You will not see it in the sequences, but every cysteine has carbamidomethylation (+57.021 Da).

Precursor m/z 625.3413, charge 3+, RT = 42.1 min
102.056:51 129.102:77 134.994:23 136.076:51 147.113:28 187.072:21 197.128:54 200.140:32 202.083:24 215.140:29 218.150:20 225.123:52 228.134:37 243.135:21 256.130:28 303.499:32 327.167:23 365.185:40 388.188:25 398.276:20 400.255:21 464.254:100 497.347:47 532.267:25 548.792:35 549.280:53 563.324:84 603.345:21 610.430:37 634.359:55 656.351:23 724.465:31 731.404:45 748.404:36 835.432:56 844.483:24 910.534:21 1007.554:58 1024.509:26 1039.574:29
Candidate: KVGIVINEGESNAVVM(ox)AK 99%
Mods: oxidation on M16
Formula: C80H140N22O27S
Calculated monoisotopic mass: 1872.9979 Da
Precursor error: +2.2 ppm
Explained intensity: 59%
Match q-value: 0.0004
Protein match: ABC transporter substrate-binding protein (KB449_26775, A0ABT6TNZ4)
Location: 192-209
Measured neutral mass: 1873.002 Da
Order not fixed by the main ion series: K1-I4, E8-G9
Ions assigned:
* 464.254 = y4
* 563.324 = y5
* 129.102 = y1-H2O
* 835.432 = y8
* 634.359 = y6
* 102.056 = immonium E
* 497.347 = b5
* 365.185 = y3
* 228.134 = internal IN
* 610.430 = b6
* 748.404 = y7
* 200.140 = y2-H2O
* 724.465 = b7
* 1039.574 = b10
* 147.113 = y1
* 202.083 = internal SN
* 656.351 = b13²⁺
* 400.255 = y4-CH4SO
* 910.534 = b9
* 187.072 = internal EG
* 218.150 = y2
* 398.276 = b4

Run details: This sample is of Cohnella sp. origin. Experimental condition: strain: 56 VKM B-36720; genome: JAZDQE000000000; material: culture supernatant (secretome); extract: in-gel tryptic digest. Digestion enzyme: trypsin. The instrument was Q Exactive HF, and the fragmentation method was HCD.